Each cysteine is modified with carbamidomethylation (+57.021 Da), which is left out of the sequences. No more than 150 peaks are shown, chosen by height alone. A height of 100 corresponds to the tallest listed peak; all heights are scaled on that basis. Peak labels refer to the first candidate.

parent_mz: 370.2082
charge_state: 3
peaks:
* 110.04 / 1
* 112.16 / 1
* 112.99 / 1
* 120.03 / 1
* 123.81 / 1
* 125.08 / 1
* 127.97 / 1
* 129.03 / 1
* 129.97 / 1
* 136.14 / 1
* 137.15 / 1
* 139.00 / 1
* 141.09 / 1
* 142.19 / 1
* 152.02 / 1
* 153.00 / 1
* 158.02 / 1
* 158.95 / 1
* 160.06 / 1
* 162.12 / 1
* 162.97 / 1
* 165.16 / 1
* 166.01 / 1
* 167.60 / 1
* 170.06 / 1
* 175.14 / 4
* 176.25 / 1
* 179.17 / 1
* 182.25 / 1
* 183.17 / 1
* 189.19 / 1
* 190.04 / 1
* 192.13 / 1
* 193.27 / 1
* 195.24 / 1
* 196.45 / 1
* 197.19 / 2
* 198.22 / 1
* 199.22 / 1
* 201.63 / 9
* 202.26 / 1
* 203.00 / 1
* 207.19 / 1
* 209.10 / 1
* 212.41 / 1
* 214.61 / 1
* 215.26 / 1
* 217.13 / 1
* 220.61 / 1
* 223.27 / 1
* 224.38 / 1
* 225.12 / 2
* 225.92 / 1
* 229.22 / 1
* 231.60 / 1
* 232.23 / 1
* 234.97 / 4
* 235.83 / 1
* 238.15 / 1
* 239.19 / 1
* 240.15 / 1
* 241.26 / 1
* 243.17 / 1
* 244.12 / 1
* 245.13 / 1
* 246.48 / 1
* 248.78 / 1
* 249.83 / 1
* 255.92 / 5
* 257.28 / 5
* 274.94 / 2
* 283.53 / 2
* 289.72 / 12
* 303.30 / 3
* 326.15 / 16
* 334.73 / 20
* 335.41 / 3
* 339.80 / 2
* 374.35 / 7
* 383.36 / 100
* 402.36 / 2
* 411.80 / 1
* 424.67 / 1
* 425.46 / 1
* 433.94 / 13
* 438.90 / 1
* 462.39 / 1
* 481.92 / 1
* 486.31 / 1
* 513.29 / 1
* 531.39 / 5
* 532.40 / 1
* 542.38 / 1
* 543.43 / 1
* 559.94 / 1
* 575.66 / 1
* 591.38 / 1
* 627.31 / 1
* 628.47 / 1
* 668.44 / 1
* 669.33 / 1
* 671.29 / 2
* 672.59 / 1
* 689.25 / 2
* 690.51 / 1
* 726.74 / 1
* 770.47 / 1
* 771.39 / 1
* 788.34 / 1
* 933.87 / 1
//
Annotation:
175.14 → y1
201.63 → y3^2
255.92 → y6^3
257.28 → y4-H2O^2
289.72 → b5^2 or y7^3
303.30 → y2
334.73 → y5^2
374.35 → y6-H2O^2
383.36 → y6^2
402.36 → y3
433.94 → y7^2
531.39 → y4
532.40 → y4 isotope
689.25 → b6-H2O
Peptide candidates: {"ELTPHEVKR": "99%"}
Theoretical neutral mass: 1107.6037 Da
Bonds covered: 7 of 8
Protein's organism: Bacillus subtilis
Measured neutral mass: 1107.603 Da

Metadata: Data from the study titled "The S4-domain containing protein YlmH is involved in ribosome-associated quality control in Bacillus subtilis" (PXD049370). Organism: Bacillus subtilis subsp. subtilis str. 168. Experimental condition: strain: 168; material: cells; medium: LB; extract: anti-FLAG affinity pull-down, in-gel tryptic digest. Digest: trypsin. The instrument used was Q Exactive Plus. Fragment masses are of low resolution, good to about 0.5 m/z.